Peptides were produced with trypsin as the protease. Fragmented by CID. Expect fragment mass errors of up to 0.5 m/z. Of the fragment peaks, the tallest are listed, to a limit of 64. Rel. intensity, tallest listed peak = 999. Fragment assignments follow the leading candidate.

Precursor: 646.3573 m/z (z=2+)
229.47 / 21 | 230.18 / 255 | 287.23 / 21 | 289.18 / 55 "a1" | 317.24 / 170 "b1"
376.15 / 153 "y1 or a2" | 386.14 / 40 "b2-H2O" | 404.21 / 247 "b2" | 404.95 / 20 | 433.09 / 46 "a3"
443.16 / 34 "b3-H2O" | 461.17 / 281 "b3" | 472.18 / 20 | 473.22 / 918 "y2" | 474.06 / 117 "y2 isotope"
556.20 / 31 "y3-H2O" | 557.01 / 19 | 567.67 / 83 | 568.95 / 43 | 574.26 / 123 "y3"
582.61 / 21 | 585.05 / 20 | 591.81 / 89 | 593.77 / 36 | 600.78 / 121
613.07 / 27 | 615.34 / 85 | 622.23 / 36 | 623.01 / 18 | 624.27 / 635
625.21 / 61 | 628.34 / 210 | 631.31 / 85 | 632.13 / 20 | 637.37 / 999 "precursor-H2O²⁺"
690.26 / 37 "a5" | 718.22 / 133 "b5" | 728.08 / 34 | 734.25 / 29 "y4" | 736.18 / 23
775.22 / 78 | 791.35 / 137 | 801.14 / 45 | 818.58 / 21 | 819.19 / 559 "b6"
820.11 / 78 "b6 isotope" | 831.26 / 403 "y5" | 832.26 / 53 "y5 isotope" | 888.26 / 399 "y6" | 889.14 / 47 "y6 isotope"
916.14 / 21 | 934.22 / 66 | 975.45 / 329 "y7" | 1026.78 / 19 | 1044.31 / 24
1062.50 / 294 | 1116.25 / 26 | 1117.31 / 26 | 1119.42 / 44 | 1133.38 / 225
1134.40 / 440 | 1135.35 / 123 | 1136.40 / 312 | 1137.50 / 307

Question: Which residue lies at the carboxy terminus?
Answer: Lysine (K).

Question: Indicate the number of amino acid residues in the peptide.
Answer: 8 residues in total.

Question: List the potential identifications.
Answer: (+229.16)-SSGPC(+57.02)TPK(+229.16)
Conf.: 99%

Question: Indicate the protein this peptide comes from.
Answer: Neuronal tyrosine-phosphorylated phosphoinositide-3-kinase adapter 2 (Nyap2, Q8BM65), residues 341 to 348.

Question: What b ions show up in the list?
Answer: b1, b2, b3, b5 and b6.

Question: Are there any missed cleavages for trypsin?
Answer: None.